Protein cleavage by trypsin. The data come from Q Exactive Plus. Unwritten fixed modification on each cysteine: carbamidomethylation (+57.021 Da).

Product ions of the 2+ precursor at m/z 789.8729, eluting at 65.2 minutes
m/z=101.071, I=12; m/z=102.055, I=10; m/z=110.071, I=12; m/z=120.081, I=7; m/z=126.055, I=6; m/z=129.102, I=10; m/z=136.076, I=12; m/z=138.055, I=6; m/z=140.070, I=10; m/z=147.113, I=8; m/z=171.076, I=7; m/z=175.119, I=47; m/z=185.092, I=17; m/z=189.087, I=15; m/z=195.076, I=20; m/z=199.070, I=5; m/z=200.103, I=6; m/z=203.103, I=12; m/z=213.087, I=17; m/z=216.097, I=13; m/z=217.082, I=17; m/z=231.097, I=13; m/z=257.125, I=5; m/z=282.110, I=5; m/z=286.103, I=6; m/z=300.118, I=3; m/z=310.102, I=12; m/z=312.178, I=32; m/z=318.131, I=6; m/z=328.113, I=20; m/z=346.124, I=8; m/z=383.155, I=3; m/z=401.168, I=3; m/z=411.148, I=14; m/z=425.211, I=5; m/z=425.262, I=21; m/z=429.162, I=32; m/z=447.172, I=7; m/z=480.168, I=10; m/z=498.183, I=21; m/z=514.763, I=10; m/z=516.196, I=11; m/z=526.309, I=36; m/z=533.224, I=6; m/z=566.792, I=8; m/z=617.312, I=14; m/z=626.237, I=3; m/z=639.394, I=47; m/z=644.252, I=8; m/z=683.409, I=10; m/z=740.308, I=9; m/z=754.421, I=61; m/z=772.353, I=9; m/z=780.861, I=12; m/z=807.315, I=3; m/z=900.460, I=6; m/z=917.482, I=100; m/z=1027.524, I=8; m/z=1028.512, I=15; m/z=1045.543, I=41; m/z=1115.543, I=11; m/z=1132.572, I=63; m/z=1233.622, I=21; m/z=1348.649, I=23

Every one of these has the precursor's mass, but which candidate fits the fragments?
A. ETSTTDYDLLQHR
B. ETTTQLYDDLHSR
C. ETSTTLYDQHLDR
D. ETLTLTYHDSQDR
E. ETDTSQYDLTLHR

E, namely ETDTSQYDLTLHR. b and y ions matched in the spectrum: 5 for A, 3 for B, 4 for C, 3 for D and 16 for E.

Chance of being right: 0.99
Peaks accounted for:
y7	917.482
y9	1132.572
y6	754.421
y5	639.394
y1	175.119
y8	1045.543
y4	526.309
y2	312.178
b4-H2O	429.162
y11	1348.649
y3	425.262
y10	1233.622
b3-H2O	328.113
b2-H2O	213.087
TD internal	217.082
y8-NH3	1028.512
TS internal	189.087
y10²⁺	617.312
SQ internal	216.097
b2	231.097
a2	203.103
immonium Y	136.076
precursor-H2O²⁺	780.861
immonium H	110.071
immonium Q	101.071
b5-H2O	516.196
y9-NH3	1115.543
y8-NH3²⁺	514.763
a1	102.055
y9²⁺	566.792
y8-H2O	1027.524
b6-H2O	644.252
b3	346.124
TS-H2O internal	171.076
b4	447.172
y7-NH3	900.460
a3	318.131
TD-H2O internal	199.070
b7-H2O	807.315